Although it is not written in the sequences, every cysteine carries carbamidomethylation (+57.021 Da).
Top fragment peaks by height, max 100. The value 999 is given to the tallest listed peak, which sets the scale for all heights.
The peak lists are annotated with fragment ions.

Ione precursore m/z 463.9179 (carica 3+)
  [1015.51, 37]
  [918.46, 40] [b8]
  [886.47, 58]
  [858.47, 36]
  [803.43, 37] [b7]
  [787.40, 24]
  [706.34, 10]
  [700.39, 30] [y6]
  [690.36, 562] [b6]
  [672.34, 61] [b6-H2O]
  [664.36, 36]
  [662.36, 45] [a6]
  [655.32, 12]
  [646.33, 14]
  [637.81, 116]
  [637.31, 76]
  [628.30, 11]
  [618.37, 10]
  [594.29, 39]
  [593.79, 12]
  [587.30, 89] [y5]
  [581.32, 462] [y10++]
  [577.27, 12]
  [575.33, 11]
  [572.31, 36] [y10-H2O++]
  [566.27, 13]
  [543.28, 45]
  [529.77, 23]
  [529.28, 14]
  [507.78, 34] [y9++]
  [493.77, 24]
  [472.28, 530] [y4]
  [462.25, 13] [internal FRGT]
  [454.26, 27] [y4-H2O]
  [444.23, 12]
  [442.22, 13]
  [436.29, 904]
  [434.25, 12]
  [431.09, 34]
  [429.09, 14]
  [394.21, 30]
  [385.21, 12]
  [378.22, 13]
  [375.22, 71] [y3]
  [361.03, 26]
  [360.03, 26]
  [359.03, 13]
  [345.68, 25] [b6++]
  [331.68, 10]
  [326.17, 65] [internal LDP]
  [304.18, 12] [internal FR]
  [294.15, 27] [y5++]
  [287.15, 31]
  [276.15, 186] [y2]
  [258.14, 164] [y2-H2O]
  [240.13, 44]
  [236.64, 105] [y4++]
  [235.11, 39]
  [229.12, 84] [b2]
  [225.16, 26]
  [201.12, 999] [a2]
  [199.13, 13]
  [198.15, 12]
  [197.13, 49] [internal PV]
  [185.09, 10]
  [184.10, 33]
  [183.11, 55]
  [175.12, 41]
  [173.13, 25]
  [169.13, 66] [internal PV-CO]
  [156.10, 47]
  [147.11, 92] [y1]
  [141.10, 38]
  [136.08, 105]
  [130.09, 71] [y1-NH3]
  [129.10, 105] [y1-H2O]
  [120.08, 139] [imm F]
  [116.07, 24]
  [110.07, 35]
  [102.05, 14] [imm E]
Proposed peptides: {"DLFRGTLDPVEK": "secure"}
Calculated mass: 1388.7300 Da
Measured neutral mass: 1388.732 Da
Order taken from the database: D1-L2, R4-T6

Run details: organism=Homo sapiens. The sample: clinical group: acute myeloid leukemia; method: Q Exactive LC-MS/MS. MS2 fragmentation method: HCD.